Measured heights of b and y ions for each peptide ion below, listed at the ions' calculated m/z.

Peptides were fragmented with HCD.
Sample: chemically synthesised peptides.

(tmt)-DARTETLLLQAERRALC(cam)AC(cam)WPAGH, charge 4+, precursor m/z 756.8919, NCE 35
156.077[100] y_1
957.164[55] b_23+++
213.098[43] y_2
894.123[42] y_23+++
345.197[39] b_1
381.188[30] y_4
938.156[21] b_22+++
727.848[10] y_12++
882.126[10] b_20+++
565.324[8] b_8++
820.100[8] b_19+++
286.671[7] b_3++
785.936[7] b_12++
914.477[7] b_21+++
401.716[6] b_5++
621.866[6] b_9++
628.360[6] b_14+++
685.896[6] b_10++
721.414[6] b_11++
766.757[6] b_18+++
284.135[5] y_3
1227.112[5] y_21++
337.195[2] b_4++
576.326[2] b_13+++

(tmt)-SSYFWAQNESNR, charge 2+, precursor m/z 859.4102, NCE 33
714.366[100] b_4
567.298[72] b_3
900.445[66] b_5
175.119[62] y_1
376.194[56] y_3
1004.454[55] y_8
317.202[51] b_1
971.482[51] b_6
404.234[49] b_2
818.375[48] y_7
1151.523[34] y_9
619.279[25] y_5
1401.618[23] y_11
1099.541[22] b_7
747.338[19] y_6
1342.627[15] b_9
1314.586[13] y_10
1543.702[13] b_11
1213.584[10] b_8
505.237[9] y_4

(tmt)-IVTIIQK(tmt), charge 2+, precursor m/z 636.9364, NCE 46
343.254[100] b_1
543.370[73] b_3
442.323[55] b_2
376.276[44] y_1
504.334[36] y_2
617.418[28] y_3
656.454[24] b_4
831.550[8] y_5
730.502[7] y_4
769.539[7] b_5
930.619[5] y_6
897.597[1] b_6

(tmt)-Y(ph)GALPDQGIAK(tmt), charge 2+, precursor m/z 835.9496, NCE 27
957.557[100] y_7
714.343[96] b_4
745.477[74] y_5
926.422[74] b_6
376.276[31] y_1
447.313[25] y_2
473.200[15] b_1
601.258[15] b_3
617.418[15] y_4
1224.586[15] b_9
1198.699[14] y_10
1295.623[13] b_10
1070.641[9] y_8
1054.481[8] b_7
560.397[6] y_3
530.221[5] b_2

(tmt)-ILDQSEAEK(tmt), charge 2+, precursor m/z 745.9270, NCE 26
571.365[100] b_3
920.489[84] y_6
1148.600[41] y_8
343.254[39] b_1
376.276[33] y_1
1115.578[23] b_8
576.355[22] y_3
456.338[19] b_2
1035.516[19] y_7
699.424[14] b_4
792.430[12] y_5
915.498[12] b_6
505.318[8] y_2
705.398[8] y_4
986.536[5] b_7
786.456[4] b_5